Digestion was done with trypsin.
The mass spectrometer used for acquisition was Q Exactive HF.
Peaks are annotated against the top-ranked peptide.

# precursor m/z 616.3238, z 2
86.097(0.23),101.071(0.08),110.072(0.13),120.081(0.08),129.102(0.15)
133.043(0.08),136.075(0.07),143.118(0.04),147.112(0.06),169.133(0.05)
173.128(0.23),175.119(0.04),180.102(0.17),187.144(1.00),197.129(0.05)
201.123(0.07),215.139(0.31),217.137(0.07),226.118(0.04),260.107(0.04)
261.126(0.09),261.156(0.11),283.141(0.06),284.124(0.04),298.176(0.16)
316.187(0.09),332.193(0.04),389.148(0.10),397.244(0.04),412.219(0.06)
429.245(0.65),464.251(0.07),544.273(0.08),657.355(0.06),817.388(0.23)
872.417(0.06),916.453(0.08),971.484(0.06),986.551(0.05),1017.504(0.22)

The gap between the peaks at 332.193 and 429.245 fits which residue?
The gap comes to 97.052. The residue that fits is proline (P), residue mass 97.053.

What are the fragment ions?
y1 +K at 147.112, y2 +N at 261.156, y3 +A at 332.193, y4 +P at 429.245, y5 +D at 544.273, y6 +L at 657.355, y7 +C[Carbamidomethyl] at 817.388, y8 +V at 916.453, y9 +T at 1017.504, b2 +TI at 215.139, b3 +T at 316.187, b9 at 971.484, y1-H2O at 129.102, y4-NH3 at 412.219, b2-H2O at 197.129, b3-H2O at 298.176, b4-H2O at 397.244, a2 at 187.144, TV-CO internal at 173.128, TV internal at 201.123, VC[Carbamidomethyl] internal at 260.107, PAN internal at 283.141, DPA internal at 284.124, C[Carbamidomethyl]LD internal at 389.148, immonium L/I at 86.097, immonium C(cam) at 133.043

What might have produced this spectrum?
TITVC[Carbamidomethyl]LDPANK [very strong]

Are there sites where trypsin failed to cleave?
Zero.

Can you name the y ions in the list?
y1, y2, y3, y4, y5, y6, y7, y8 and y9.

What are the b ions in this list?
b2, b3 and b9.

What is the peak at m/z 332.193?
The ion y3 accounts for m/z 332.193: the last 3 residues (ANK), charge 1+.